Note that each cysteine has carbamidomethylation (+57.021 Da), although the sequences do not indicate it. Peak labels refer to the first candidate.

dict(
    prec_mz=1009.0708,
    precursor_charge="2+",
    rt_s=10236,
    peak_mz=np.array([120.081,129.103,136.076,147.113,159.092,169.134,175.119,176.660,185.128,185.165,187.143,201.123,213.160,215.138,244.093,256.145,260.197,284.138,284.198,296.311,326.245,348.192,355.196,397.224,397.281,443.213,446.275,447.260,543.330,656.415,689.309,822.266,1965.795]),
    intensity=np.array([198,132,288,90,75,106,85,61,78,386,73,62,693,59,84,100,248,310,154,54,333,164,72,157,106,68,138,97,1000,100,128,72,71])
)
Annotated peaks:
147.11 y1 +K
260.20 y2 +L
446.28 y3 +W
543.33 y4 +P
656.42 y5 +I
213.16 b2 +IV
326.25 b3 +L
397.28 b4 +A
129.10 y1-H2O
185.17 a2
185.13 int. LA
256.15 int. PW-CO
284.14 int. PW
284.20 int. VLA
348.19 int. LAY
397.22 int. IPW
447.26 int. VLAY
136.08 Imm-Y
159.09 Imm-W
Call: IVLAYSGGLDTSAIIPWLK, probability 90%
Mass error: -1.2 ppm
Matched intensity: 80%
Cleavages seen: 8 of 18
Protein match: Argininosuccinate synthase (argG, B4F1G8)
Neutral mass: 2016.127 Da
Order taken from the database: I1-V2, Y5-I14

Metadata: The study's record names Candida albicans and Proteus mirabilis HI4320. Recorded for this sample: strain: HI4320; medium: KBM cell culture medium; treatment: none (unconditioned medium); time: 5 h. The protein sample was treated with trypsin for digestion. The measurements were made on Q Exactive HF.